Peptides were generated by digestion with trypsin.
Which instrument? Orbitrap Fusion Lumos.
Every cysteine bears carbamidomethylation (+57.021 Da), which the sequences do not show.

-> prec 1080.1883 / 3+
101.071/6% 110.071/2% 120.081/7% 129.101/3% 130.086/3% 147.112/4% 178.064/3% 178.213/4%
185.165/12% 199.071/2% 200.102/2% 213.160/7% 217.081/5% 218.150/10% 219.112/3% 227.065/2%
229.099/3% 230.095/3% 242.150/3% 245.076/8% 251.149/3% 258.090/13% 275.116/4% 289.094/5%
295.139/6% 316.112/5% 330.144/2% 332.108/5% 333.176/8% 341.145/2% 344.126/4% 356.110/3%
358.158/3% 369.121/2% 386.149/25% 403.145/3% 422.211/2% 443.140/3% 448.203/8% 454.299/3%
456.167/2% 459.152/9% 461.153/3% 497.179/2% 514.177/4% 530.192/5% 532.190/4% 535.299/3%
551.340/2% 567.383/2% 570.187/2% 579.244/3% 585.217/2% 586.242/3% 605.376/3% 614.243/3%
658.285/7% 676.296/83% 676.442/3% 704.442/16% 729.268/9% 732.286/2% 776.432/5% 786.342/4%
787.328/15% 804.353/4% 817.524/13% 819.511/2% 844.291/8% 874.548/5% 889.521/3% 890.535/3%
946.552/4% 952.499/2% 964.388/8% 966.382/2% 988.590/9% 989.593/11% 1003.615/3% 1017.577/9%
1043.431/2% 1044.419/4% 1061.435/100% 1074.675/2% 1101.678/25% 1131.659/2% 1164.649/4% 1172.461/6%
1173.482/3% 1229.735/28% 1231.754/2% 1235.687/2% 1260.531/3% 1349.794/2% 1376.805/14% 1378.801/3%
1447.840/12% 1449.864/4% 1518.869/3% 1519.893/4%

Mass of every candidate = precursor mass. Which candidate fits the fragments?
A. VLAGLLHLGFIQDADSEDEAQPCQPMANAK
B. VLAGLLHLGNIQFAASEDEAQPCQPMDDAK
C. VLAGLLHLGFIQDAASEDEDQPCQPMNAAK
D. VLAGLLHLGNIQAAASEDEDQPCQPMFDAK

Option B: VLAGLLHLGNIQFAASEDEAQPCQPMDDAK. Matched fragment ions of the b and y series: 8 for A, 23 for B, 9 for C and 13 for D.

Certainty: almost certain
What each peak is: y1 (147.11), y2 (218.15), y3 (333.18), y4 (448.20), y5 (579.24), y6 (676.30), y7 (804.35), y8 (964.39), y9 (1061.44), y11 (1260.53), b2 (213.16), b5 (454.30), b6 (567.38), b7 (704.44), b8 (817.52), b9 (874.55), b10 (988.59), b11 (1101.68), b11(2+) (551.34), b12 (1229.74), b13 (1376.81), b14 (1447.84), b15 (1518.87), y1-18 (129.10), y1-17 (130.09), y6-18 (658.29), y7-18 (786.34), y7-17 (787.33), y9-18 (1043.43), y9-17 (1044.42), y10-17 (1172.46), y10-18(2+) (586.24), a2 (185.17), int SE-18 (199.07), int AQ (200.10), int SE (217.08), int FA (219.11), int ED-18 (227.07), int PM (229.10), int PC-28 (230.10), int IQ (242.15), int ED (245.08), int LH (251.15), int PC (258.09), int CQ (289.09), int DEA (316.11), int SED (332.11), int PMD (344.13), int QPC (386.15), int ASED (403.15), int HLGN (422.21), int PMDD (459.15), int SEDE (461.15), int PMDDA (530.19), int PCQPM (614.24), int PCQPMD (729.27), immonium Q (101.07), immonium H (110.07), immonium F (120.08), b10 13C (989.59)